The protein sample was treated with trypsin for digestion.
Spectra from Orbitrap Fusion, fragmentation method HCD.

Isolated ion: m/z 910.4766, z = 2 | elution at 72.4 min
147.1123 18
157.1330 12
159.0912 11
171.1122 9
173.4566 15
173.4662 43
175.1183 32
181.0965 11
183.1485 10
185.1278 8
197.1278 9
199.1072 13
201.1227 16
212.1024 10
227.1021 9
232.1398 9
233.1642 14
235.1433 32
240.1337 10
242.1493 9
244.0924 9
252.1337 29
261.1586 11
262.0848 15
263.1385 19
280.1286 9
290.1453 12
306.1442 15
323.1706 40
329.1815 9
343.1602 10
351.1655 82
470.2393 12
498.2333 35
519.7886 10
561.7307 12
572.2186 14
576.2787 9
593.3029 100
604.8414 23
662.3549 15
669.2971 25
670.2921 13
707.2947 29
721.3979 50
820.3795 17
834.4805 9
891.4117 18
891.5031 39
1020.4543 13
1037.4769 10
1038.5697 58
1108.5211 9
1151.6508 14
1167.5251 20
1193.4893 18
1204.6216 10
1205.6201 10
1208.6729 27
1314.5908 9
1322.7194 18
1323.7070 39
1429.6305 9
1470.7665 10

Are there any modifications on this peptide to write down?
Yes: cyclisation to pyroglutamate on the N-terminus.

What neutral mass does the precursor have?
It comes to 1818.939 Da, via (m/z − 1.00728) × 2.

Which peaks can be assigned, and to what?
{"y(1)": 175.1183, "y(2)": 232.1398, "y(5)": 593.3029, "y(6)": 721.3979, "y(7)": 834.4805, "y(8)": 891.5031, "y(9)": 1038.5697, "y(9)^2": 519.7886, "y(10)": 1151.6508, "y(11)": 1208.6729, "y(11)^2": 604.8414, "y(12)": 1322.7194, "b(3)": 280.1286, "b(4)": 351.1655, "b(5)": 498.2333, "b(7)": 669.2971, "y(5)-17": 576.2787, "a(2)": 181.0965, "a(3)": 252.1337, "a(4)": 323.1706, "a(5)": 470.2393, "int(GI)": 171.1122, "int(PT)": 199.1072, "int(IF-28)": 233.1642, "int(PAA)": 240.1337, "int(IF)": 261.1586}

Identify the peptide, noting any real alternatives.
(pyro)-QPAAFNGIFGIKPTYGR
ID confidence: 0.99

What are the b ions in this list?
b3, b4, b5 and b7.

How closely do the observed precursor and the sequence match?
With a calculated m/z of 910.4781, the error comes to -1.7 ppm.